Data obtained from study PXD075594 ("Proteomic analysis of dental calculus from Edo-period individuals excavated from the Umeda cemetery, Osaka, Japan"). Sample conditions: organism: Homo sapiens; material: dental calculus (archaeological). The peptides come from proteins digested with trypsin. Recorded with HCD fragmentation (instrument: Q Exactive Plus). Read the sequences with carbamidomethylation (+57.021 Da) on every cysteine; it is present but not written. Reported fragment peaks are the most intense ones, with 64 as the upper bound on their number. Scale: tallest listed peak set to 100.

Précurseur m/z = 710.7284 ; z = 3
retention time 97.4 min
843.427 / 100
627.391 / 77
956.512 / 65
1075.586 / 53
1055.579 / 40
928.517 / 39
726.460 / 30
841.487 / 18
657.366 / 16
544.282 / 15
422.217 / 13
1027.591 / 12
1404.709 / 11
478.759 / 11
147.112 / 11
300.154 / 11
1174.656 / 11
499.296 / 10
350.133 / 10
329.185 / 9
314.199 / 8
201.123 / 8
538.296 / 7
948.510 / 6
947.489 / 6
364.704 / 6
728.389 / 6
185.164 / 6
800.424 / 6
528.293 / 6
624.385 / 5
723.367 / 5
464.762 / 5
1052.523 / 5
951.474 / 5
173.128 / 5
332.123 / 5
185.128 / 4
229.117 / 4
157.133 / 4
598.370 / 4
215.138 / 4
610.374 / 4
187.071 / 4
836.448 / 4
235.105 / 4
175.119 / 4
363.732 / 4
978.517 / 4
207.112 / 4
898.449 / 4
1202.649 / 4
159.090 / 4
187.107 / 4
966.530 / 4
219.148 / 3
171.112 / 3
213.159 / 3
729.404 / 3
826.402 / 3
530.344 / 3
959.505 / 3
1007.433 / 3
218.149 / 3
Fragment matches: 147.112 y1+ | 218.149 y2+ | 530.344 y5+ | 627.391 y6+ | 314.199 y6++ | 726.460 y7+ | 363.732 y7++ | 841.487 y8+ | 928.517 y9+ | 464.762 y9++ | 1075.586 y10+ | 538.296 y10++ | 1174.656 y11+ | 544.282 b5+ | 657.366 b6+ | 329.185 b6++ | 364.704 b7++ | 843.427 b8+ | 422.217 b8++ | 956.512 b9+ | 478.759 b9++ | 1055.579 b10+ | 528.293 b10++ | 1202.649 b11+ | 1404.709 b13+ | 201.123 y2-NH3+ | 826.402 b8-NH3+ | 1027.591 a10+ | 157.133 int. AL-CO | 171.112 int. VA | 185.128 int. AL | 185.164 int. LV-CO | 187.071 int. AD | 207.112 int. FS-CO | 213.159 int. LV | 229.117 int. DL | 235.105 int. FS | 300.154 int. LAD | 332.123 int. FSD-H2O | 350.133 int. FSD
Best candidate: RTNTALADLVFSDVPGRVAK, 99%
PTMs: none; Elemental formula: C93H156N28O29; Theoretical neutral mass: 2129.1593 Da; Precursor error: +1.9 ppm; Explained intensity: 85%; Backbone bonds with an ion: 13 of 19; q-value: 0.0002